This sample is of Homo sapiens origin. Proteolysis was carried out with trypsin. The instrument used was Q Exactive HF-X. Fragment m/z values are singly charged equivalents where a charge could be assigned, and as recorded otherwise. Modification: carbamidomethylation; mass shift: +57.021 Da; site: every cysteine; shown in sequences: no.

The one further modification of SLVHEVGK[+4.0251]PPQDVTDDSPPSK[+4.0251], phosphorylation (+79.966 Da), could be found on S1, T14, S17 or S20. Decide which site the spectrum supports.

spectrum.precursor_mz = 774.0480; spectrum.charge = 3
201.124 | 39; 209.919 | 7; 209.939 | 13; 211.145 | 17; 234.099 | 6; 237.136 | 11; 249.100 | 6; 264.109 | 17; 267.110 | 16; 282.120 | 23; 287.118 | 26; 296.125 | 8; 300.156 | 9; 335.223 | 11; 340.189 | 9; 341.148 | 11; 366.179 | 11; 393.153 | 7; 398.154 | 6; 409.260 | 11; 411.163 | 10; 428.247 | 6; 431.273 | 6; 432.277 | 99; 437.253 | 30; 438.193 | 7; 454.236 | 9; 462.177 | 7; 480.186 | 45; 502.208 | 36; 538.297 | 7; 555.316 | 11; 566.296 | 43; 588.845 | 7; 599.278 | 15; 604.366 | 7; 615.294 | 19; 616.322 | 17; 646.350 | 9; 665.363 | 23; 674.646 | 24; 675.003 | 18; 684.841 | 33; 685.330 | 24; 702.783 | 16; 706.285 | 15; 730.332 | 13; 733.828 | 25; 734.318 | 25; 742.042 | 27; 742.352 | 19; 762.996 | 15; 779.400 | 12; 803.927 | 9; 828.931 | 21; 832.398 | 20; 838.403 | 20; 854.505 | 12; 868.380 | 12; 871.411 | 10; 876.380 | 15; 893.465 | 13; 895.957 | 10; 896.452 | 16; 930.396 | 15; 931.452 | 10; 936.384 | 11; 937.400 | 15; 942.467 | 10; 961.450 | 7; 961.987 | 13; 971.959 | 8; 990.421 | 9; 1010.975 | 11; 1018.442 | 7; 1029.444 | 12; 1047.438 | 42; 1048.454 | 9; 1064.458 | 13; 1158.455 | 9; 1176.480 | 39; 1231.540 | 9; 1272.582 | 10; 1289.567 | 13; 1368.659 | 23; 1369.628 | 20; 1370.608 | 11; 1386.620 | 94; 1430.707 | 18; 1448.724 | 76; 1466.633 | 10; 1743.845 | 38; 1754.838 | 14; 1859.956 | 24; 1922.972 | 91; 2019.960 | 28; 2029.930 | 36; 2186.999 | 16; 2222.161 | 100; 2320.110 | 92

y5 at 599.278 and b15++ at 803.927: consistent with S17, not with T14. The fragment evidence, y3 at 335.223 and y4 at 432.277, agrees with S17 but not with S20. When tested against b2 at 201.124, b4 at 437.253 and b5 at 566.296, the placement at S17 holds and the placement at S1 does not. S17 carries the modification: SLVHEVGK[+4.0251]PPQDVTDDS[+79.9663]PPSK[+4.0251].

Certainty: 0.99
Identified fragments: b2 = 201.124; y3 = 335.223; PQD internal = 341.148; y7-H3PO4++ = 366.179; a4 = 409.260; y4 = 432.277; b4 = 437.253; a5 = 538.297; b5 = 566.296; b11++ = 588.845; y5 = 599.278; y6-H3PO4 = 616.322; b12++ = 646.350; b6 = 665.363; y13-H3PO4++ = 684.841; y13++ = 733.828; y15-H3PO4++ = 779.400; b15++ = 803.927; y16-H3PO4++ = 828.931; y8-H3PO4 = 832.398; b8 = 854.505; y17-H3PO4++ = 893.465; b17-H3PO4++ = 895.957; b17-H3PO4++ isotope = 896.452; y9-H3PO4 = 931.452; y18-H3PO4++ = 961.987; y18++ = 1010.975; y9 = 1029.444; y13-H3PO4 = 1368.659; y13 = 1466.633; y16 = 1754.838; y18-H3PO4 = 1922.972